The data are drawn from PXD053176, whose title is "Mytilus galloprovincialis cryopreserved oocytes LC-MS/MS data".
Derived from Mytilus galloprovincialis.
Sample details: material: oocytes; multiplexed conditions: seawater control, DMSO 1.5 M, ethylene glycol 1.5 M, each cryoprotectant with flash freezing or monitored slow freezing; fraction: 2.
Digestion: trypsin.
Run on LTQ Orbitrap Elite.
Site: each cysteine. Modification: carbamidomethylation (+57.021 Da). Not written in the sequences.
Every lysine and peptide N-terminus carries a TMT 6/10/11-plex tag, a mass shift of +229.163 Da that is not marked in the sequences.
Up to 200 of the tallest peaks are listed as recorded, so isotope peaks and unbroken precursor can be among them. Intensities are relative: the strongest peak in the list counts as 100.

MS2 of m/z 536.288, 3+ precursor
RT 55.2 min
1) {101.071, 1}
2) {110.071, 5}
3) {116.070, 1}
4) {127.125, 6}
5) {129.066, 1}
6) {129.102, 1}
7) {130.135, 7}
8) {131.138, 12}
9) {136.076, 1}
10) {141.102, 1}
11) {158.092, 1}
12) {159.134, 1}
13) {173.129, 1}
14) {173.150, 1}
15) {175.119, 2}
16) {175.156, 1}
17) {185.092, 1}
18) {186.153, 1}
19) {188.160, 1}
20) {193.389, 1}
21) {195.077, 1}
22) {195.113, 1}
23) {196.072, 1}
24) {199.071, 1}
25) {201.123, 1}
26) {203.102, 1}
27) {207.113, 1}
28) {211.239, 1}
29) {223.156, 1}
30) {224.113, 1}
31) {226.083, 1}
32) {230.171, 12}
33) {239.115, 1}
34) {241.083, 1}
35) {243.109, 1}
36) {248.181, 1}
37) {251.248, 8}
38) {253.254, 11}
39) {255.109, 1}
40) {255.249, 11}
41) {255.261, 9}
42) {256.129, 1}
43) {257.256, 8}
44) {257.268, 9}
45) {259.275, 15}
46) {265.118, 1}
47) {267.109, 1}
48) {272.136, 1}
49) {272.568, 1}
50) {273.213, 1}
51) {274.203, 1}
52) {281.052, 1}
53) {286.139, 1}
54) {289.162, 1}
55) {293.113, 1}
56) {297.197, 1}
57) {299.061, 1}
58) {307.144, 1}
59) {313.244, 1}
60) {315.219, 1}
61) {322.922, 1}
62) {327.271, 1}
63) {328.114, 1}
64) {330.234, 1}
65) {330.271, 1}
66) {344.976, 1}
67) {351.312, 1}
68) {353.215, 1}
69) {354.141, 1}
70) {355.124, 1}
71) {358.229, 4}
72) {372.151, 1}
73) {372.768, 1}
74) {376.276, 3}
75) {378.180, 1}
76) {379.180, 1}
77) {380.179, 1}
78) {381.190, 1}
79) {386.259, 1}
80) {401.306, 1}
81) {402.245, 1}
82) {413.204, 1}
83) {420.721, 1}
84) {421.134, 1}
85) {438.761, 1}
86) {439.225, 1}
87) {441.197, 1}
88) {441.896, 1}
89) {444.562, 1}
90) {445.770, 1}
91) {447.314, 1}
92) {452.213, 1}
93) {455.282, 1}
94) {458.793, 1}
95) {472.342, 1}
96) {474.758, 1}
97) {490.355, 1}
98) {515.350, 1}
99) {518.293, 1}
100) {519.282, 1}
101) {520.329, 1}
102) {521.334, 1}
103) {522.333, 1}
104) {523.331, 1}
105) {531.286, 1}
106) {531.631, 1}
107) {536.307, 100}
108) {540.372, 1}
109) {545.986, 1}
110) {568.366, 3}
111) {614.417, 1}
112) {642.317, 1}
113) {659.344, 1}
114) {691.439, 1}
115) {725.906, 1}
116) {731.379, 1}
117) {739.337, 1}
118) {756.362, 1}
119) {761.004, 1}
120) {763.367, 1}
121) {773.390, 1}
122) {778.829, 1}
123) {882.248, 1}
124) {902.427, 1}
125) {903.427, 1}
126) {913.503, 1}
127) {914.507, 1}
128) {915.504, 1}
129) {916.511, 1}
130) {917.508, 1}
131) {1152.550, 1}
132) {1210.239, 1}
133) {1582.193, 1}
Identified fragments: reporter 131.14, tag ion 230.17, reporter 130.14, reporter 127.13, immonium H 110.07, b1 358.23, b3 568.37, y1 175.12, a3 540.37, b2 455.28, y7 902.43, a1 330.23, y6 773.39, immonium Q 101.07, y2-NH3 272.14, y6-NH3 756.36, y3 402.25, y1-NH3 158.09, y4 531.29, y5-NH3 642.32, b4²⁺ 353.22, y2 289.16, y5 659.34, b6²⁺ 474.76, y7 M+1 903.43
Assignment: QPLHENQELNR
Reliability: confident, 99%
Elemental formula: C65[13C]4H112N21[15N]O22
Calculated mass: 1605.8426 Da
Source protein: Uncharacterized protein (MGAL_10B082936, A0A8B6E430)
Location: 16-26
Observed mass: 1605.842 Da